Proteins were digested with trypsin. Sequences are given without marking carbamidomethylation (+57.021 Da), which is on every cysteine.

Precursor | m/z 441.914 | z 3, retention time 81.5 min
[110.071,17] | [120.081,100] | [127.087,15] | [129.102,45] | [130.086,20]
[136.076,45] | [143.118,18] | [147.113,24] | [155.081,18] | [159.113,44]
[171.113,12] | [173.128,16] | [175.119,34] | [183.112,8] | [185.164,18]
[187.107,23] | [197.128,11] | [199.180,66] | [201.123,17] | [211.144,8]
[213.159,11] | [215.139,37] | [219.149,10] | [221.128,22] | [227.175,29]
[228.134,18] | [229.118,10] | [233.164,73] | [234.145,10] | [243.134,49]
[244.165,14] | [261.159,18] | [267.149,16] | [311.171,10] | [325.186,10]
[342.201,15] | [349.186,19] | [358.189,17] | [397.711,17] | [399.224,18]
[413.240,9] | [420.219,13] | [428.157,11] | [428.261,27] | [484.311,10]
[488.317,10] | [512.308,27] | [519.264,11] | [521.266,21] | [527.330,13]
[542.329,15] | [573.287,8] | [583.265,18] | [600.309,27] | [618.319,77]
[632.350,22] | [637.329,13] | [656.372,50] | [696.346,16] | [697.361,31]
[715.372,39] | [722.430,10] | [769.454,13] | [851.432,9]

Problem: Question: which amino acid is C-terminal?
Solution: Arginine, symbol R.

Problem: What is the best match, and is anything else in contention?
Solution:
- IEVLGPPPTSGTR: almost certain

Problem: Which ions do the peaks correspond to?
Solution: y1 175.119 | a2 215.139 | b2 243.134 | b3 342.201 | y7-H2O²⁺ 349.186 | y7²⁺ 358.189 | y8-H2O²⁺ 397.711 | internal-EVLG 399.224 | y4 420.219 | a5 484.311 | b5 512.308 | y5 521.266 | y6-H2O 600.309 | y6 618.319 | y7-H2O 697.361 | y7 715.372 | y9-H2O 851.432

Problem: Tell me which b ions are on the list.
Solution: b2, b3 and b5.